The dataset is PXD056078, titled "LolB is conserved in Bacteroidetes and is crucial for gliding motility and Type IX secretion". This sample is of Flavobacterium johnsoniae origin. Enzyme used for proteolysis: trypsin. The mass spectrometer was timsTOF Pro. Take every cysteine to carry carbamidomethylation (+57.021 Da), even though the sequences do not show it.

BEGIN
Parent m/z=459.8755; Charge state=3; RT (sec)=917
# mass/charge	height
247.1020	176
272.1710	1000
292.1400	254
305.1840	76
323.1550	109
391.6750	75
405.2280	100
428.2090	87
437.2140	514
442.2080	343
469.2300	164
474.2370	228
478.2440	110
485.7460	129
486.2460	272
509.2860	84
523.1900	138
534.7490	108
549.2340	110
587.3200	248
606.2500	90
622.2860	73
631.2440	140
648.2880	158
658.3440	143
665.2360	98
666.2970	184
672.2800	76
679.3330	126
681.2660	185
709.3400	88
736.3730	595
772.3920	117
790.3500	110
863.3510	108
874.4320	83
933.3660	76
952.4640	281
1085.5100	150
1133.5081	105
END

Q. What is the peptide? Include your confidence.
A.
  EYDPHGICTASK, probability 0.99

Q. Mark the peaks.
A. internal-PHG at 292.1400 | y3 at 305.1840 | internal-PHGI at 405.2280 | y8-H2O++ at 428.2090 | y8++ at 437.2140 | y9++ at 485.7460 | y10-NH3++ at 534.7490 | y5-NH3 at 549.2340 | b6-H2O at 681.2660 | y7 at 736.3730 | y9-H2O at 952.4640 | y10 at 1085.5100

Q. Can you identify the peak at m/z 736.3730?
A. The peak at m/z 736.3730 belongs to y7, i.e. the last 7 residues (GICTASK), charge 1+.

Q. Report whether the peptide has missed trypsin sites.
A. Zero.